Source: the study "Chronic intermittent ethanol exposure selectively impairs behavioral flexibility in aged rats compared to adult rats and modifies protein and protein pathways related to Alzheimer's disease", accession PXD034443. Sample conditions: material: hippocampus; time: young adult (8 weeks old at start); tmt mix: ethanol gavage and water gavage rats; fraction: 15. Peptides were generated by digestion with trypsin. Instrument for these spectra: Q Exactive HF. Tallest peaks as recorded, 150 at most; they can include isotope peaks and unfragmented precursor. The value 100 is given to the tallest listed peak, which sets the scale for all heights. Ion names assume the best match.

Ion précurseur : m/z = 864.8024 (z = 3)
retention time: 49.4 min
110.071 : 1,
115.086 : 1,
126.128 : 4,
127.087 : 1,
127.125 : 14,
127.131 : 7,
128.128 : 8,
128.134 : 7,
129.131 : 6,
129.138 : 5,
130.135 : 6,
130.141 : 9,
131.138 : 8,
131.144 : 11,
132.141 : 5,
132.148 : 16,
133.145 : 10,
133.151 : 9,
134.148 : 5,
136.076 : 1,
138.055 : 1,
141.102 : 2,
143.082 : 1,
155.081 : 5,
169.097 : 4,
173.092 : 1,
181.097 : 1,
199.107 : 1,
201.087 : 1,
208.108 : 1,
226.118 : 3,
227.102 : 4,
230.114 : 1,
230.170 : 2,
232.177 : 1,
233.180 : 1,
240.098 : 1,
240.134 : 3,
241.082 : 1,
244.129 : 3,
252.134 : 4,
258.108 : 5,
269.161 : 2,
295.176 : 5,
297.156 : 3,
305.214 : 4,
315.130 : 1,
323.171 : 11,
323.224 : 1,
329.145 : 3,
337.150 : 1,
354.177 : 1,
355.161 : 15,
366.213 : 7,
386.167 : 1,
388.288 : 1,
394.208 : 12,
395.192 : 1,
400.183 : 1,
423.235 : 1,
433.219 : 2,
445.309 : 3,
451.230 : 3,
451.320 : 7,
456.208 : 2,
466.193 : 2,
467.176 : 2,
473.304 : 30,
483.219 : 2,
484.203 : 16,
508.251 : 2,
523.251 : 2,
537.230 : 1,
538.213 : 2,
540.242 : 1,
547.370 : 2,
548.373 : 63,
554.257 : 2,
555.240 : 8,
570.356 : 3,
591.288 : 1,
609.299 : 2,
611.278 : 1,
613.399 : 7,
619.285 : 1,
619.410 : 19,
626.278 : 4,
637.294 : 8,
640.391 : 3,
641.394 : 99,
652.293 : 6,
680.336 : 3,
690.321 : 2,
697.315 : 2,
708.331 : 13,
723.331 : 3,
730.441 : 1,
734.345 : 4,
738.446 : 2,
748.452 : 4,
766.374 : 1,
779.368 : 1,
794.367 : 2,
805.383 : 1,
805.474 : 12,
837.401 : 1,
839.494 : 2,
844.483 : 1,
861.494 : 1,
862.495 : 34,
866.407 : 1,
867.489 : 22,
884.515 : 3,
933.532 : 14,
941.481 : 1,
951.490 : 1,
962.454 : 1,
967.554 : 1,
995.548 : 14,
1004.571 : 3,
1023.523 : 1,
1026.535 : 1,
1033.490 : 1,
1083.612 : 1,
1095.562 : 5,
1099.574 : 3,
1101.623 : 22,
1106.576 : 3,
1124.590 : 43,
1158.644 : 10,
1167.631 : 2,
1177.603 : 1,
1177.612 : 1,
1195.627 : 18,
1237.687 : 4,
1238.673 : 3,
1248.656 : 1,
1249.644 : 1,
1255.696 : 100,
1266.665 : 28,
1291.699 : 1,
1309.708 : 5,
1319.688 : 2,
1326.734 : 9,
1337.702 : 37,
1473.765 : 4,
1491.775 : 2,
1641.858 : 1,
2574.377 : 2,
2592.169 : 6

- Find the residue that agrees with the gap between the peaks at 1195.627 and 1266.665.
  The step is 71.038; alanine (A) has residue mass 71.037 and matches it.

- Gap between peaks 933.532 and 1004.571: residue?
  The two peaks differ by 71.039; this matches alanine (A), residue mass 71.037.

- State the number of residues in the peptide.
  Peptide length = 22 residues.

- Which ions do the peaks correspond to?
  451.320 [y1]; 548.373 [y2]; 619.410 [y3]; 748.452 [y4]; 805.474 [y5]; 862.495 [y6]; 933.532 [y7]; 1004.571 [y8]; 1101.623 [y9]; 1158.644 [y10]; 1255.696 [y11]; 1326.734 [y12]; 473.304 [b2]; 570.356 [b3]; 641.394 [b4]; 738.446 [b5]; 867.489 [b6]; 995.548 [b7]; 1124.590 [b8]; 1195.627 [b9]; 1266.665 [b10]; 1337.702 [b11]; 1491.775 [b13]; 730.441 [y4-H2O]; 366.213 [y4-NH3++]; 844.483 [y6-H2O]; 423.235 [y6-NH3++]; 1083.612 [y9-H2O]; 1237.687 [y11-H2O]; 1238.673 [y11-NH3]; 1309.708 [y12-NH3]; 1106.576 [b8-H2O]; 1177.612 [b9-H2O]; 1248.656 [b10-H2O]; 1249.644 [b10-NH3]; 1319.688 [b11-H2O]; 1473.765 [b13-H2O]; 1641.858 [b15-H2O]; 445.309 [a2]; 613.399 [a4]; 839.494 [a6]; 967.554 [a7]; 1167.631 [a9]; 115.086 [internal AA-CO]; 127.087 [internal PG-CO]; 141.102 [internal AP-CO]; 143.082 [internal AA]; 155.081 [internal PG]; 169.097 [internal AP]; 173.092 [internal EA-CO]; 199.107 [internal PE-CO]; 201.087 [internal EA]; 226.118 [internal APG]; 227.102 [internal PE]; 230.114 [internal EQ-CO]; 240.098 [internal EQ-H2O]; 240.134 [internal APA]; 252.134 [internal PGP]; 258.108 [internal EQ]; 297.156 [internal AAPG]; 315.130 [internal AGGE]; 323.171 [internal APGP]; 329.145 [internal QEA]; 337.150 [internal PEQ-H2O]; 354.177 [internal PAAGG]; 355.161 [internal PEQ]; 394.208 [internal PGPAA]; 395.192 [internal PAPE]; 400.183 [internal QEAA]; 451.230 [internal PGPAAG]; 483.219 [internal PAAGGE]; 484.203 [internal PEQE]; 523.251 [internal PAPEQ]; 555.240 [internal PEQEA]; 626.278 [internal PEQEAA]; 652.293 [internal PAPEQE]; 305.214 [cleaved tag]; 126.128 [reporter ion]; 127.125 [reporter ion]; 127.131 [reporter ion]; 128.128 [reporter ion]; 128.134 [reporter ion]; 129.131 [reporter ion]; 129.138 [reporter ion]; 130.135 [reporter ion]; 130.141 [reporter ion]; 131.138 [reporter ion]; 131.144 [reporter ion]; 132.141 [reporter ion]; 132.148 [reporter ion]; 133.145 [reporter ion]; 133.151 [reporter ion]; 134.148 [reporter ion]

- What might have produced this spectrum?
  [TMTpro]-PAPAPEQEAAAPGPAAGGEAPK[TMTpro] [very strong, 99%]

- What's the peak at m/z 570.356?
  What appears at m/z 570.356 is b3, namely the first 3 residues (PAP), charge 1+.

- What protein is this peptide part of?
  Brain acid soluble protein 1 (Basp1, Q05175), residues 101 to 122.

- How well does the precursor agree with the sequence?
  Error +0.5 ppm vs. calculated m/z 864.8020.